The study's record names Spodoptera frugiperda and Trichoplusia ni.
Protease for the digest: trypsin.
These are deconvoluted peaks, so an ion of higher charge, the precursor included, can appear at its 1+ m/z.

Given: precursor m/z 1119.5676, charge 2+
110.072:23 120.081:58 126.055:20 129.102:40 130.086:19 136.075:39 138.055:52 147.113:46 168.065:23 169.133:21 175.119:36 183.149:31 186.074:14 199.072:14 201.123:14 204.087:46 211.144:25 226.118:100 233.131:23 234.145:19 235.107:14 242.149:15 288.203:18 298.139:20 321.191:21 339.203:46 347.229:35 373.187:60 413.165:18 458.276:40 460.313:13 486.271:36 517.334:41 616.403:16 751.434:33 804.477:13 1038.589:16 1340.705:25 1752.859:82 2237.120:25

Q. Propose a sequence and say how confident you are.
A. LPQFPAEDSGSASFSTVGLSLK - 99%

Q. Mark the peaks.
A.
120.081,immonium F
129.102,y1-H2O
130.086,y1-NH3
147.113,y1
183.149,a2
201.123,int. TV
211.144,b2
226.118,int. PQ
235.107,int. SF
298.139,int. PAE
321.191,b3-H2O
339.203,b3
347.229,y3
373.187,int. PQF
413.165,int. PAED
458.276,a4
460.313,y4
486.271,b4
517.334,y5
616.403,y6
804.477,y8
1038.589,y10
1340.705,y14
1752.859,y18

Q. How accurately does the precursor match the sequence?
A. By calculation the m/z is 1119.5681, which means an error of -0.4 ppm.

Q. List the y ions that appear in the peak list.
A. y1, y3, y4, y5, y6, y8, y10, y14 and y18.

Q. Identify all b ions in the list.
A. b2, b3 and b4.

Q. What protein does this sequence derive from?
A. Golgi-specific brefeldin A-resistance guanine nucleotide exchange factor 1 (LOC118272124, A0A9R0DMM1, Spodoptera frugiperda), residues 198 to 219.